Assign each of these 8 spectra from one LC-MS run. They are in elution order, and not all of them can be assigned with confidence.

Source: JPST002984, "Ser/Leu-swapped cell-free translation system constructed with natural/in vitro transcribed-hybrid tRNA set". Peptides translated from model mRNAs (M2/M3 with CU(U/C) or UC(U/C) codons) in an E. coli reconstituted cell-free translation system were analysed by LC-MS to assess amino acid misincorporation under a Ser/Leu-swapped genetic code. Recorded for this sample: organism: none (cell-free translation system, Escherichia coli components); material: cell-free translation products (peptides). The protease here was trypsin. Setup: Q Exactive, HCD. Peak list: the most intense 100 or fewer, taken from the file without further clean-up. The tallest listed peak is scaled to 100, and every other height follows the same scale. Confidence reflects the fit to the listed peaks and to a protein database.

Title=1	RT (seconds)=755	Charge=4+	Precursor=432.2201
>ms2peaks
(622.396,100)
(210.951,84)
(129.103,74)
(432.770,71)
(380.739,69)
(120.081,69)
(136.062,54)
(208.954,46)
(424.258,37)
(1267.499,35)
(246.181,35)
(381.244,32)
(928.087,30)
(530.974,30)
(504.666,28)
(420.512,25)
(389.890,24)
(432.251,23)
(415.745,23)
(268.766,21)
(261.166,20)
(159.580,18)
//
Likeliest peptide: KFDFDQDSPVGKDVK at M+1 (confidence 45%)
Precursor neutral mass: 1724.851 Da (M+1 peak)
Explained peaks:
129.103  y1-H2O
120.081  imm(F)
246.181  y2

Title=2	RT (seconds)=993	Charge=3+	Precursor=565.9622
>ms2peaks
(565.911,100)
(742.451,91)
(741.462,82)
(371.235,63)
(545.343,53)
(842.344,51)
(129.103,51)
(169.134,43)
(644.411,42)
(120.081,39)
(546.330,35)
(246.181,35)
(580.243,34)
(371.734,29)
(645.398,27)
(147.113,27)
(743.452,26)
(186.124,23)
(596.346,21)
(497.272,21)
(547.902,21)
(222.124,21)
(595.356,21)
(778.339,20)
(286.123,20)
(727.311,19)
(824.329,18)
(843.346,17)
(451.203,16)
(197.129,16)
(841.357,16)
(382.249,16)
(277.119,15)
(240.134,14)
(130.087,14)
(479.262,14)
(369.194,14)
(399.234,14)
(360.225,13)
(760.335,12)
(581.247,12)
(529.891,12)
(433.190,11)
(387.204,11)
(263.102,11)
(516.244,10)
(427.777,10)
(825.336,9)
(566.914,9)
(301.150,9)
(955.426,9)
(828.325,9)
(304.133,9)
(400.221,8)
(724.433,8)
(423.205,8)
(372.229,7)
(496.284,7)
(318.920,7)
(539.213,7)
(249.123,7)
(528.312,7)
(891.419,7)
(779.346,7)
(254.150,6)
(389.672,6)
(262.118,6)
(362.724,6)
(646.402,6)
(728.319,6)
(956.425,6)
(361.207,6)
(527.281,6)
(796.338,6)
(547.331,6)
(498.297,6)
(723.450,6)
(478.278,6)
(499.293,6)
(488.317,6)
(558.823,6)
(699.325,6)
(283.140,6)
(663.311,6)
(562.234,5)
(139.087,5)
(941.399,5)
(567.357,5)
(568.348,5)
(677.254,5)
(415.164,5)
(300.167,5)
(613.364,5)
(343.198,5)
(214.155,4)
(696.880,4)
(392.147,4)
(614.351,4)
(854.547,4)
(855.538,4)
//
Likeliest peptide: MKFDFDGLPVGKDVK (confidence 90%)
Precursor neutral mass: 1694.865 Da
Explained peaks:
742.451  y7
129.103  y1-H2O
120.081  imm(F)
546.330  y5
246.181  y2
645.398  y6
147.113  y1
743.452  y7 isotope
596.346  int PVGKDV
497.272  int PVGKD
824.329  b7-NH3
841.357  b7
382.249  int PVGK
130.087  y1-NH3
825.336  b7-NH3 isotope
301.150  int GKD
400.221  int VGKD
724.433  y7-H2O
528.312  y5-H2O
254.150  int PVG
362.724  y7-H2O++
646.402  y6 isotope
361.207  y3
547.331  y5 isotope
343.198  y3-H2O
855.538  y8

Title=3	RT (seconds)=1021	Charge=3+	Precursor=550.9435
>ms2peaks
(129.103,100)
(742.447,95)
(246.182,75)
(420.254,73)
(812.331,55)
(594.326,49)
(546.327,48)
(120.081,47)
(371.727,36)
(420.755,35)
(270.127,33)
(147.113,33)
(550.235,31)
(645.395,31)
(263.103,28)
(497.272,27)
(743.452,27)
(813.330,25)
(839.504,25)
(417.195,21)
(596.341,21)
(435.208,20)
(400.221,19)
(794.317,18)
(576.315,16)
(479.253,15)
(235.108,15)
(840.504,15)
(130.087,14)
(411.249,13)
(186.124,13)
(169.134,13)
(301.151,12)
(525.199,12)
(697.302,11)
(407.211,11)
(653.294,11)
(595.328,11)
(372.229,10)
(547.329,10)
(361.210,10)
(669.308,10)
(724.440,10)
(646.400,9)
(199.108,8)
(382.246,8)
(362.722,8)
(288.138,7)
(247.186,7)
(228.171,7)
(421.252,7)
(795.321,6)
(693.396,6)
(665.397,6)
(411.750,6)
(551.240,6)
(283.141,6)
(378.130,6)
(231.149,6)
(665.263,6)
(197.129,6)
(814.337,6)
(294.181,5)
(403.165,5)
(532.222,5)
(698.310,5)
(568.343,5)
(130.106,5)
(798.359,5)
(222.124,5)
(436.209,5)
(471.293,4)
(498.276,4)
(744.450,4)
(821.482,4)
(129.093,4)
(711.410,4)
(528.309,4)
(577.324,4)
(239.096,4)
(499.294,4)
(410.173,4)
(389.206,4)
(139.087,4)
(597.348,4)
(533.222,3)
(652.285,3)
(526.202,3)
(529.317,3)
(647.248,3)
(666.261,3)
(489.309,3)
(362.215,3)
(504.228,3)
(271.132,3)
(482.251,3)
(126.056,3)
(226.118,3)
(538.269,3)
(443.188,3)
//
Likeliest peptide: (+27.99)-MKFDFDPPVGKDVK (confidence 85%)
Precursor neutral mass: 1649.809 Da
Explained peaks:
129.103  y1-H2O
742.447  y7
246.182  y2
420.254  y8++
812.331  b6
594.326  int PPVGKD
546.327  y5
120.081  imm(F)
371.727  y7++
420.755  y8++ isotope
270.127  b2-H2O
147.113  y1
645.395  y6
263.103  int FD
497.272  int PVGKD
743.452  y7 isotope
813.330  b6 isotope
839.504  y8
417.195  b3-H2O
596.341  int PVGKDV
435.208  b3
400.221  int VGKD
794.317  b6-H2O
235.108  int FD-CO
840.504  y8 isotope
130.087  y1-NH3
411.249  y8-H2O++
186.124  int GK
169.134  int PV-CO
301.151  int GKD
525.199  int FDFD
697.302  b5
407.211  a3
595.328  int PPVGKD isotope
372.229  y7++ isotope
547.329  y5 isotope
361.210  y3
669.308  a5
724.440  y7-H2O
646.400  y6 isotope
382.246  int PVGK
362.722  y7-H2O++
288.138  b2
247.186  y2 isotope
228.171  y2-H2O
795.321  b6-H2O isotope
411.750  y8-H2O++ isotope
378.130  int DFD
197.129  int PV
814.337  b6 2nd isotope
294.181  int PPV
532.222  b4-H2O
698.310  b5 isotope
130.106  y1-H2O isotope
436.209  b3 isotope
471.293  y4-H2O
498.276  int PVGKD isotope
744.450  y7 2nd isotope
410.173  int FDF
597.348  int PVGKDV isotope
533.222  b4-H2O isotope
526.202  int FDFD isotope
489.309  y4
362.215  y3 isotope
271.132  b2-H2O isotope
538.269  int KFDF

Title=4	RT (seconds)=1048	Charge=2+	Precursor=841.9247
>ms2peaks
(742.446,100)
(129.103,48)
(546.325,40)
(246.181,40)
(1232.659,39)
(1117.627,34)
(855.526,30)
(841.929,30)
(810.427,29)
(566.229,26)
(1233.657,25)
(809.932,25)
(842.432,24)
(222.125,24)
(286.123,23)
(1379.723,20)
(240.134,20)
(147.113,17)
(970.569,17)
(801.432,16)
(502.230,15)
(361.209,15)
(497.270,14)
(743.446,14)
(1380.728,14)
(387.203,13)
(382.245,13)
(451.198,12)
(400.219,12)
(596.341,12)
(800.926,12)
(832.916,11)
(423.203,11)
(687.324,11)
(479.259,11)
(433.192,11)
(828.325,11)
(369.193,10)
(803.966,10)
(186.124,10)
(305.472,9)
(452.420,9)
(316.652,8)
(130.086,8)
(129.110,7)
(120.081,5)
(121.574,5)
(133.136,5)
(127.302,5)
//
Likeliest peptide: (+27.99)-M(+15.99)KFDFDLPVGKDVK (confidence 90%)
Precursor neutral mass: 1681.835 Da
Explained peaks:
742.446  y7
129.103  y1-H2O
546.325  y5
246.181  y2
1232.659  y11
1117.627  y10
855.526  y8
841.929  parent++
810.427  parent-CH4SO++ isotope
566.229  b4
1233.657  y11 isotope
809.932  parent-CH4SO++
842.432  parent++ isotope
286.123  b2-H2O
1379.723  y12
240.134  b2-CH4SO
147.113  y1
502.230  b4-CH4SO
361.209  y3
497.270  int PVGKD
743.446  y7 isotope
1380.728  y12 isotope
387.203  b3-CH4SO
382.245  int PVGK
451.198  b3
400.219  int VGKD
596.341  int PVGKDV
832.916  parent-H2O++
423.203  a3
433.192  b3-H2O
828.325  b6
186.124  int GK
130.086  y1-NH3
120.081  imm(F)

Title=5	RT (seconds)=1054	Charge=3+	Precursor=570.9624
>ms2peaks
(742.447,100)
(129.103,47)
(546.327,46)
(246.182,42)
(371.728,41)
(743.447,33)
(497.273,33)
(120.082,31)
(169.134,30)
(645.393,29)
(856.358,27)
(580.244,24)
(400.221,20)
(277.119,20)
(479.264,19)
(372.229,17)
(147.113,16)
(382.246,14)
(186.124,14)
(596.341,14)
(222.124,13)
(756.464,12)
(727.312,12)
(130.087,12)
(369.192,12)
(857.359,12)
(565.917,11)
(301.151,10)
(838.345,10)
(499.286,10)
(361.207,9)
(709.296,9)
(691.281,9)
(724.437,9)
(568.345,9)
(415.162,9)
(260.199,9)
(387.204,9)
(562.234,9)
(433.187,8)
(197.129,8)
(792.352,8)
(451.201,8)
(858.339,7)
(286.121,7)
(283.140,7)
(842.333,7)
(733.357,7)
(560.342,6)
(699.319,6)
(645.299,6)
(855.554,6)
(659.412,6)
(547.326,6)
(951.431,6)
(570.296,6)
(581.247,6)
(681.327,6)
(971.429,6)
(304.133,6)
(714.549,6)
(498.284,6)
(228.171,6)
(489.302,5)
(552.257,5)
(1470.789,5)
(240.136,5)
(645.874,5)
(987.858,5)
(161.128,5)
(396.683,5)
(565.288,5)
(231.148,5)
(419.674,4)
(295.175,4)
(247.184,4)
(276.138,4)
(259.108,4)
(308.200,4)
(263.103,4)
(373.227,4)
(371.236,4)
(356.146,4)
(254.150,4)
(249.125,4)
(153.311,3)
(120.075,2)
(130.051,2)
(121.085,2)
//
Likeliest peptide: KFDFDSDLPVGKDVK at M+1 (confidence 80%) / KFDFDLDSPVGKDVK at M+1 (confidence 10%)
Precursor neutral mass: 1709.865 Da (M+1 peak)
Explained peaks, assuming the first:
742.447  y7
129.103  y1-H2O
546.327  y5
246.182  y2
371.728  y7++
743.447  y7 isotope
497.273  int PVGKD
120.082  imm(F)
645.393  y6
400.221  int VGKD
372.229  y7++ isotope
147.113  y1
382.246  int PVGK
596.341  int PVGKDV
130.087  y1-NH3
301.151  int GKD
361.207  y3
724.437  y7-H2O
547.326  y5 isotope
228.171  y2-H2O
489.302  y4
247.184  y2 isotope
254.150  int PVG
121.085  imm(F) isotope

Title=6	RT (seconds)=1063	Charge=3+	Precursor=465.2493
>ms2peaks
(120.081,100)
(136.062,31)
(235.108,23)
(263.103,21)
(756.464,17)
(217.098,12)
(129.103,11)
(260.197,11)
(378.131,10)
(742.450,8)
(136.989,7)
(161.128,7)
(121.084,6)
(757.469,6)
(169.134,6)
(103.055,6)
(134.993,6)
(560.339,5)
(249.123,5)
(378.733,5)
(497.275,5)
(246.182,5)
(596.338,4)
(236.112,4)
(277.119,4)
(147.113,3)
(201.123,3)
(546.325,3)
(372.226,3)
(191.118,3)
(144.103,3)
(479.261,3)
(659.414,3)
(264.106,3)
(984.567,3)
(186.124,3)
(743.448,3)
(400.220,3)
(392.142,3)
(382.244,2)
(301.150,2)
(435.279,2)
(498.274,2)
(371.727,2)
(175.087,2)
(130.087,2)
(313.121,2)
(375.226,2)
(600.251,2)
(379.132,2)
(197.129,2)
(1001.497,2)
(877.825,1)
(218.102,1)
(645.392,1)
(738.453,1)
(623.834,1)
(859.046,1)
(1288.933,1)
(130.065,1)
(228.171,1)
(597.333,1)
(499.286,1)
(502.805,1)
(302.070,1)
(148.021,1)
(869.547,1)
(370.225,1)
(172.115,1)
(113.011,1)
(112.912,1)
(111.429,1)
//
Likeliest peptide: no peptide assigned
Precursor neutral mass: 1392.726 Da

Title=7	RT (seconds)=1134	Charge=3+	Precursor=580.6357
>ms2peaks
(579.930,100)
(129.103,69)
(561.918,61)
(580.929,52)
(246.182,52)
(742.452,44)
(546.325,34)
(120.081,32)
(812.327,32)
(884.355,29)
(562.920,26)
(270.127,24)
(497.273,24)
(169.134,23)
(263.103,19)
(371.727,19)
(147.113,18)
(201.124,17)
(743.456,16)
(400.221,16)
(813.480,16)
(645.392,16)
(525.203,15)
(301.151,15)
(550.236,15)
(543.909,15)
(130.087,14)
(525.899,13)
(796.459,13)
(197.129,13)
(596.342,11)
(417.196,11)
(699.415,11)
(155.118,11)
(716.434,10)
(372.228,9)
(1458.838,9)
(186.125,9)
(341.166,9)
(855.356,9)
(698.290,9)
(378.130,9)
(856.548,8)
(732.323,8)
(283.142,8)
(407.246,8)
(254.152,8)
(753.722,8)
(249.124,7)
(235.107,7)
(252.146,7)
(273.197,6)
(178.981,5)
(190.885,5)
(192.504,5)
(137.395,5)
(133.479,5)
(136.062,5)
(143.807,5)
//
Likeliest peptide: MKFDFDTLPVGKDVK (confidence 85%) / KFDFDNDLPVGKDVK at M+3 (confidence 5%)
Precursor neutral mass: 1738.885 Da
Explained peaks, assuming the first:
129.103  y1-H2O
246.182  y2
742.452  y7
546.325  y5
120.081  imm(F)
497.273  int PVGKD
371.727  y7++
147.113  y1
743.456  y7 isotope
400.221  int VGKD
645.392  y6
525.203  int FDFD
301.151  int GKD
130.087  y1-NH3
596.342  int PVGKDV
372.228  y7++ isotope
378.130  int DFD
254.152  int PVG

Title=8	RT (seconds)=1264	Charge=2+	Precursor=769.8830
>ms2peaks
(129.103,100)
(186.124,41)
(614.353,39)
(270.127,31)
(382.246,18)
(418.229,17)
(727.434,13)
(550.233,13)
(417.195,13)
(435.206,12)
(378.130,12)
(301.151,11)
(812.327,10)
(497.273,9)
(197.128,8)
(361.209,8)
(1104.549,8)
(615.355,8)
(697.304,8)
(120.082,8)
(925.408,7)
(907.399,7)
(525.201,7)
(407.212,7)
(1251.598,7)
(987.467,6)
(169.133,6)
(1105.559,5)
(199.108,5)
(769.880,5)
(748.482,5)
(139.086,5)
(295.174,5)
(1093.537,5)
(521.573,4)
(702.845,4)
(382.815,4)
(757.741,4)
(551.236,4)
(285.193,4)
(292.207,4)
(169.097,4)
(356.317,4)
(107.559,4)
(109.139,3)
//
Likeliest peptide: (+27.99)-MKFDFDVDLPVGK (confidence 40%)
Precursor neutral mass: 1537.751 Da
Explained peaks:
129.103  y1-H2O
186.124  y2-H2O
270.127  b2-H2O
382.246  y4-H2O
727.434  y7
550.233  b4
417.195  b3-H2O
435.206  b3
378.130  int DFD
812.327  b6
1104.549  y10
697.304  b5
120.082  imm(F)
525.201  int FDFD
407.212  a3
1105.559  y10 isotope
769.880  parent++
551.236  b4 isotope
285.193  y3-H2O